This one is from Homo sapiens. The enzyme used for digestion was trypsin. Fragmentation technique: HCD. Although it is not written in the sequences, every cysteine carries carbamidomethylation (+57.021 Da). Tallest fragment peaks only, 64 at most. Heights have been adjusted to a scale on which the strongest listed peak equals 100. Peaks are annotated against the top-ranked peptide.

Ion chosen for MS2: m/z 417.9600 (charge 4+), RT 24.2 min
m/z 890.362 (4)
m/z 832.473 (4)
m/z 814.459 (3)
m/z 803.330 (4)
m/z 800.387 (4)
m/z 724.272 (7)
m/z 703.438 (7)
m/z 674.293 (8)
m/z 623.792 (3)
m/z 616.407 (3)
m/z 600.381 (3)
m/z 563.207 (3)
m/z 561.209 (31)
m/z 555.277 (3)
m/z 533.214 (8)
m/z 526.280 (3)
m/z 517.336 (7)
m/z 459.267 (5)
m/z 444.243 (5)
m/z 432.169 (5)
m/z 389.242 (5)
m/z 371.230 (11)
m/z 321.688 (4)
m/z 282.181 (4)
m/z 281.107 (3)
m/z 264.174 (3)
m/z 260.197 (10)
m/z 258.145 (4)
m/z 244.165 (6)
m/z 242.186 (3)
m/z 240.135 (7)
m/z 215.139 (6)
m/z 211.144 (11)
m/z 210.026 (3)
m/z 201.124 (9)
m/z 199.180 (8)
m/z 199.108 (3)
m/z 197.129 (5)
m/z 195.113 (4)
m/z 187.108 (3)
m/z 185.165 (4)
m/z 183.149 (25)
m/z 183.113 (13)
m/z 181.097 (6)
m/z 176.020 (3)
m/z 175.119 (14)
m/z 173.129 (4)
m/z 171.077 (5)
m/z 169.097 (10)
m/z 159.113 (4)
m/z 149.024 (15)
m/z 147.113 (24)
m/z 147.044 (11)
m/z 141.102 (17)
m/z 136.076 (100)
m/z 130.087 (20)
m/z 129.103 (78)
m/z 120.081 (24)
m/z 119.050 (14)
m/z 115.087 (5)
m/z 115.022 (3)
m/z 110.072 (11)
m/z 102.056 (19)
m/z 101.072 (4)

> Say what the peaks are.
147.113 = y(1); 260.197 = y(2); 389.242 = y(3); 517.336 = y(4); 616.407 = y(5); 703.438 = y(6); 832.473 = y(7); 724.272 = b(5); 129.103 = y(1)-H2O; 130.087 = y(1)-NH3; 242.186 = y(2)-H2O; 371.230 = y(3)-H2O; 814.459 = y(7)-H2O; 432.169 = int. CRD; 444.243 = int. ESVK; 561.209 = int. CRDE; 102.056 = E immonium; 136.076 = Y immonium

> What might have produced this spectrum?
1) YCRDEIESVKELK	very strong

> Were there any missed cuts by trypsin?
n = 2; after R3 and K10.

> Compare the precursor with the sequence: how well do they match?
Calculation gives m/z 417.9620, hence an error of -4.8 ppm.

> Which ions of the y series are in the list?
y1, y2, y3, y4, y5, y6 and y7.

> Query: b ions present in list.
b5.